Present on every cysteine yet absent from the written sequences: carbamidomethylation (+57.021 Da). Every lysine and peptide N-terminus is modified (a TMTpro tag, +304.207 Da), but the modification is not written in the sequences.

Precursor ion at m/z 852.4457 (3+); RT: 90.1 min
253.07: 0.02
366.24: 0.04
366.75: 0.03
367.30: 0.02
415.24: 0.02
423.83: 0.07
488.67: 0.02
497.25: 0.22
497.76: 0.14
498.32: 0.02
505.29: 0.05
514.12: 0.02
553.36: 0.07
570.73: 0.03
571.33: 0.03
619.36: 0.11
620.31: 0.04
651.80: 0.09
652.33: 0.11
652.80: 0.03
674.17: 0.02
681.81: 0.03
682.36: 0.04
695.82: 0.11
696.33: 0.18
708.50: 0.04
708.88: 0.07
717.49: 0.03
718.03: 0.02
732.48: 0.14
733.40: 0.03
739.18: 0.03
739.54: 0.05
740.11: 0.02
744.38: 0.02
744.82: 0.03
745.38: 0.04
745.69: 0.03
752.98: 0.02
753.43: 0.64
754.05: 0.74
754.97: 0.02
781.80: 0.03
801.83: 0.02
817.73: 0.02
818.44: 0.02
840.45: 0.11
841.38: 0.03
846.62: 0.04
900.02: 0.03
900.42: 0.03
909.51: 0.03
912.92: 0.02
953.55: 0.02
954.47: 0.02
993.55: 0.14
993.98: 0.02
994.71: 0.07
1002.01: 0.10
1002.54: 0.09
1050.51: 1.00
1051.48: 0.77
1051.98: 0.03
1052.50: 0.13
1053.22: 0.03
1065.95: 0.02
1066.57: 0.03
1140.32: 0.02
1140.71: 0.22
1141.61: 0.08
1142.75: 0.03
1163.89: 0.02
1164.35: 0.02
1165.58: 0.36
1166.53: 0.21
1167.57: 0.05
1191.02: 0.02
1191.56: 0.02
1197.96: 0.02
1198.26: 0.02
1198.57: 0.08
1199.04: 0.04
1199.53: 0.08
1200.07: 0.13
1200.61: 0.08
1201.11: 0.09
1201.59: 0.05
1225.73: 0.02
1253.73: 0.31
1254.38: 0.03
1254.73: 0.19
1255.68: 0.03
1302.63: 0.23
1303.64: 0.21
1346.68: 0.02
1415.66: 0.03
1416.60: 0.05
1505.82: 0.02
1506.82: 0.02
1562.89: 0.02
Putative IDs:
  TVNINFFIHDPITGEQYSR 99%
Mods: only the fixed ones
Elemental formula: C110[13C]7H176N28[15N]2O34
Error: +0.5 ppm
Bond coverage: 12 of 18
Protein match: Glutamine synthetase (KY5_2186, A0A291Q6Z0)
Taxon: Streptomyces formicae
Order not shown by the fragments: T1-V2, N5-F6, T13-G14, Q16-R19
Assigned peaks:
1050.51,y(9)
1051.48,y(9) isotope
753.43,b(10)^2+
1165.58,y(10)
1253.73,b(8)
1302.63,y(11)
1140.71,b(7)
1166.53,y(10) isotope
1303.64,y(11) isotope
696.33,b(9)^2+
993.55,b(6)
732.48,b(4)
619.36,b(3)
840.45,y(7)
1002.01,b(15)^2+
651.80,y(11)^2+
1141.61,b(7) isotope
553.36,y(4)
505.29,b(2)
708.50,y(12)^2+
682.36,y(5)
620.31,b(3) isotope
841.38,y(7) isotope
733.40,b(4) isotope
1415.66,y(12)
1505.82,b(10)
953.55,y(8)
1225.73,a(8)
1506.82,b(10) isotope

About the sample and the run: The sample analysed here came from Streptomyces formicae. Conditions of this sample: material: whole-cell biomass; medium: SFM agar; time: 5 days growth. Peptides were generated by digestion with trypsin. Fragmentation by CID; spectra measured on Orbitrap Eclipse. Low-resolution MS/MS; allow 0.5 m/z on fragment masses.